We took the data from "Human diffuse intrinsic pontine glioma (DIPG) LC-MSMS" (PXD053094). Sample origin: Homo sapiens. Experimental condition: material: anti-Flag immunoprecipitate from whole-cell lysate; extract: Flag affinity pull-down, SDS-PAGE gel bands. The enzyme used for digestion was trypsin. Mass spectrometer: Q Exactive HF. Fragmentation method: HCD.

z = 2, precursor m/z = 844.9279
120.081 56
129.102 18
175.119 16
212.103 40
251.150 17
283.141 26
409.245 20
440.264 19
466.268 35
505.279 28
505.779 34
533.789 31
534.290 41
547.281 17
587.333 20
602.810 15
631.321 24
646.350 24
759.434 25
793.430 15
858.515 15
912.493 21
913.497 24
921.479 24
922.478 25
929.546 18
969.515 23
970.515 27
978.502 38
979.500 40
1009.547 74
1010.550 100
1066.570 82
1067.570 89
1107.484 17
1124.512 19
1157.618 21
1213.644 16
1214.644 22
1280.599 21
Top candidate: [Glu->pyro-Glu]-EALLGVQEDVDEYVK
Probability: 40%
Other contenders: anything else, probability 60%
Annotated peaks: 129.102 [y1-H2O], 409.245 [b4], 466.268 [b5], 1107.484 [y9-NH3], 1124.512 [y9], 1280.599 [b12]